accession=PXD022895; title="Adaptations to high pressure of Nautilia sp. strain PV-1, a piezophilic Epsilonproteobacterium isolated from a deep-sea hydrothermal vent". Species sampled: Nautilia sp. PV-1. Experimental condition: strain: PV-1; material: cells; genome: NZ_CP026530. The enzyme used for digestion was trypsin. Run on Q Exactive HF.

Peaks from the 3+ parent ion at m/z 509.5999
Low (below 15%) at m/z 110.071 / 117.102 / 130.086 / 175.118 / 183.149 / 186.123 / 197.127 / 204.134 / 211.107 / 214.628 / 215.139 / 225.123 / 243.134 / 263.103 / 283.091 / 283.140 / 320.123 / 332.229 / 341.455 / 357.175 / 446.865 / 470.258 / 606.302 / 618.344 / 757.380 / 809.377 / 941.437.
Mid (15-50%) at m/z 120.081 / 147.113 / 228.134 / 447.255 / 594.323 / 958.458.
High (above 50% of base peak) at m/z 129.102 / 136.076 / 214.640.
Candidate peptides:
- VQELVSNYFN[Deamidated]GKK [very strong]
Calculated monoisotopic mass: 1525.7777 Da; Error: +0.1 ppm; Matched intensity: 68%; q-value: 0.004; Residues whose order the peaks leave open: V1-Q2, S6-N7, G11-K12
Interpreted peaks: 120.081 [F immonium]; 129.102 [y1-H2O]; 130.086 [y1-NH3]; 136.076 [Y immonium]; 147.113 [y1]; 186.123 [GK internal]; 211.107 [b2-NH3]; 215.139 [EL-CO internal]; 225.123 [EL-H2O internal]; 228.134 [b2]; 243.134 [EL internal]; 263.103 [FN[Deamidated] internal]; 320.123 [FN[Deamidated]G internal]; 332.229 [y3]; 357.175 [b3]; 447.255 [y4]; 470.258 [b4]; 594.323 [y5]; 757.380 [y6]; 941.437 [y8-NH3]; 958.458 [y8]